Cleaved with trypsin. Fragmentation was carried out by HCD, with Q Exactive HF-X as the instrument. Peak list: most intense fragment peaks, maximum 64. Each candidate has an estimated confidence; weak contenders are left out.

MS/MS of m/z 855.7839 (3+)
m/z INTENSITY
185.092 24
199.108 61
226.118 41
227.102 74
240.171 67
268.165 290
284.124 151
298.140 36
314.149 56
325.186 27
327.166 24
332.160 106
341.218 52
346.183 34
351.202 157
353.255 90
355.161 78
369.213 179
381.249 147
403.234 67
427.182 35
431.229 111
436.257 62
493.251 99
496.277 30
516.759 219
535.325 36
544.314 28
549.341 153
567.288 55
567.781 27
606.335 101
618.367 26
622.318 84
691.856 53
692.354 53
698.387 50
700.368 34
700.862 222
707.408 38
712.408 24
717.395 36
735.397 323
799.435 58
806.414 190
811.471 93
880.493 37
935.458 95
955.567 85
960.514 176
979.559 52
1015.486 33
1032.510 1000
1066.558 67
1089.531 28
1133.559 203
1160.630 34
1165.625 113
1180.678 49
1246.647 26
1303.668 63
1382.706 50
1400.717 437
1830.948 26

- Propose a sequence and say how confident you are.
  DAPAPGLIPSFVPGLTPEAEIFNGR, firm, 99%

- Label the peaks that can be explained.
  185.092 PS internal | 199.108 TP internal | 226.118 APG internal | 227.102 PE internal | 268.165 PGL internal | 284.124 b3 | 298.140 PEA internal | 314.149 PSF-H2O internal | 327.166 a4 | 332.160 PSF internal | 346.183 y3 | 355.161 b4 | 369.213 PGLT internal | 381.249 PGLI internal | 427.182 PEAE internal | 431.229 PSFV internal | 436.257 PAPGL internal | 493.251 y4 | 516.759 y9++ | 549.341 PAPGLI internal | 567.288 y10++ | 606.335 y5 | 622.318 b7 | 691.856 y13-H2O++ | 692.354 y13-NH3++ | 700.862 y13++ | 707.408 a8 | 717.395 b8-H2O | 735.397 b8 | 806.414 y7 | 935.458 y8 | 1015.486 y9-NH3 | 1032.510 y9 | 1066.558 b11 | 1133.559 y10 | 1165.625 b12 | 1246.647 y11 | 1303.668 y12 | 1382.706 y13-H2O | 1400.717 y13 | 1830.948 b19
Apparently also in the isolation window: LLGVLAM(ox)AAVPAGLITVPFIENVNK (3+), giving 955.567 b10 | 960.514 y8 | 1160.630 y10 | 1180.678 b13